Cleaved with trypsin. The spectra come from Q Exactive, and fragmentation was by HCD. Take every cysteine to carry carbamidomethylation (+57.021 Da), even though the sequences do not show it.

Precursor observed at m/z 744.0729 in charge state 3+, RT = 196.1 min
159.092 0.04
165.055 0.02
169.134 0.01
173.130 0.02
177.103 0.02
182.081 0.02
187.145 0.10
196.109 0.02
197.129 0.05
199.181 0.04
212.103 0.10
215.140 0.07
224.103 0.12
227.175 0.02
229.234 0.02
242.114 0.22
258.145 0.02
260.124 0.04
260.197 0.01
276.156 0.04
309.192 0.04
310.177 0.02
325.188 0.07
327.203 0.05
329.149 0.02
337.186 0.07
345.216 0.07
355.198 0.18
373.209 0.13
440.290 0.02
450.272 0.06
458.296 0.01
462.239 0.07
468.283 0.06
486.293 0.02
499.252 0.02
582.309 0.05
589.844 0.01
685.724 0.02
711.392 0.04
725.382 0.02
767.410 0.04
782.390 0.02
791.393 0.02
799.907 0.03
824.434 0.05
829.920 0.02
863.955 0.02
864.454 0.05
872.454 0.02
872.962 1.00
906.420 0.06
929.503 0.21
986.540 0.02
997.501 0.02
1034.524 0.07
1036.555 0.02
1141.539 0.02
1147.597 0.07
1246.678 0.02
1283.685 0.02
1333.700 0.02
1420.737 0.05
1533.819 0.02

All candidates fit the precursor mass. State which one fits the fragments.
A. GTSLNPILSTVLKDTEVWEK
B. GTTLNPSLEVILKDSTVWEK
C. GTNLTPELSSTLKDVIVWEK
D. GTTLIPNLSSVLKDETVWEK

Option D.

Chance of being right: 99%
Labelled peaks: 159.092 is immonium W; 187.145 is internal TL-CO; 197.129 is internal TL-H2O; 199.181 is internal LI-CO; 212.103 is internal PN; 215.140 is internal TL; 227.175 is internal LI; 242.114 is b3-H2O; 258.145 is y2-H2O; 260.124 is b3; 276.156 is y2; 325.188 is internal IPN; 345.216 is a4; 355.198 is b4-H2O; 373.209 is b4; 458.296 is a5; 462.239 is y3; 468.283 is b5-H2O; 486.293 is b5; 499.252 is internal PNLSS; 767.410 is y13²⁺; 791.393 is y6; 824.434 is y14²⁺; 863.955 is y15-H2O²⁺; 864.454 is y15-NH3²⁺; 872.962 is y15²⁺; 906.420 is y7; 929.503 is y16²⁺; 1034.524 is y8; 1147.597 is y9; 1246.678 is y10; 1333.700 is y11; 1420.737 is y12; 1533.819 is y13